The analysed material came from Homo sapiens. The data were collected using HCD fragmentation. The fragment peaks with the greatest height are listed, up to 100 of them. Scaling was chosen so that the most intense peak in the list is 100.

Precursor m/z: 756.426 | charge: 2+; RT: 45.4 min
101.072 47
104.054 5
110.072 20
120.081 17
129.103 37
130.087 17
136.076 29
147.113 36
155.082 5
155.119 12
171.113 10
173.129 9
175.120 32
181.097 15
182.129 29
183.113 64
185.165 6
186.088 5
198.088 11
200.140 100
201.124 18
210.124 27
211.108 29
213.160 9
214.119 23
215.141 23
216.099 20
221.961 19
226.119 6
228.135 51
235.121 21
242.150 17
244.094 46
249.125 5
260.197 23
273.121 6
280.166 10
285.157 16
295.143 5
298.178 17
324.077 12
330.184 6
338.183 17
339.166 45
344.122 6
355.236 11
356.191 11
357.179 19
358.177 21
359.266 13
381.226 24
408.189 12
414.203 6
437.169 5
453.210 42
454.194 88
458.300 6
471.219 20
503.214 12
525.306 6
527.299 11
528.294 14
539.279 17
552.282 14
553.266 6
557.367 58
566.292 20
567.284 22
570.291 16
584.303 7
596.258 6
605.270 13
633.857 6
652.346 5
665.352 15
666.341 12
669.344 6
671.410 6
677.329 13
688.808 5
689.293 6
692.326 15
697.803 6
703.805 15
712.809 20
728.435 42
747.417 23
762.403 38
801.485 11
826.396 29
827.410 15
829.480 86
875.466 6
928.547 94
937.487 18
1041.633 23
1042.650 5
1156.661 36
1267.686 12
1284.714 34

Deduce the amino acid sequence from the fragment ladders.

Taking the precursor at m/z 756.426 with its charge of 2+, we get a neutral mass of 1510.837 Da.

For the y series, read from the C-terminus and start from water plus a proton (19.018):
y1 147.113: +128.095 = K
y2 260.197: +113.084 = L/I
y3 359.266: +99.069 = V
y5 557.367: +198.101 = a gap that may be P + T (this step gives no order)
y6 671.410: +114.043 = N
y7 728.435: +57.025 = G
y8 829.480: +101.045 = T
y9 928.547: +99.067 = V
y10 1041.633: +113.086 = L/I
y11 1156.661: +115.028 = D
y12 1284.714: +128.053 = Q
From the final y ion to the full peptide (MH+): 227.13 = a gap that may be A + R, or L/I + N, or Q + V (this step gives no order)

Starting from a proton (1.007), the b series reads from the N-terminus:
b2 228.135: +227.128 = a gap that may be A + R, or L/I + N, or Q + V (this step gives no order)
b3 356.191: +128.056 = Q
b4 471.219: +115.028 = D
b5 584.303: +113.084 = L/I

Reading, N- to C-terminus: [gap 227.128]QDLVTGN[gap 198.101]VLK (unresolved stretches are given as masses). I and L are not distinguished.

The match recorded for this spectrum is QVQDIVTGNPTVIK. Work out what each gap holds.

227.128 = QV (calculated 227.127)
198.101 = PT (calculated 198.100)
The whole peptide comes to 1510.836 Da, against 1510.837 measured.

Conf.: almost certain
Peak labels:
a(1)	101.072
y(1)-H2O	129.103
y(1)-NH3	130.087
y(1)	147.113
VT-CO internal	173.129
VT-H2O internal	183.113
IV-CO internal	185.165
a(2)	200.140
VT internal	201.124
b(2)-H2O	210.124
b(2)-NH3	211.108
IV internal	213.160
QD-CO internal	216.099
b(2)	228.135
QD internal	244.094
y(2)	260.197
TGN internal	273.121
PTV-H2O internal	280.166
PTV internal	298.178
b(3)-H2O	338.183
b(3)-NH3	339.166
b(3)	356.191
QDI internal	357.179
y(3)	359.266
b(4)-H2O	453.210
b(4)-NH3	454.194
b(4)	471.219
y(5)	557.367
b(5)-H2O	566.292
b(5)-NH3	567.284
b(5)	584.303
y(12)-H2O++	633.857
b(6)-NH3	666.341
y(6)	671.410
y(7)	728.435
parent-H2O++	747.417
y(8)	829.480
y(9)	928.547
y(10)	1041.633
y(11)	1156.661
y(12)-NH3	1267.686
y(12)	1284.714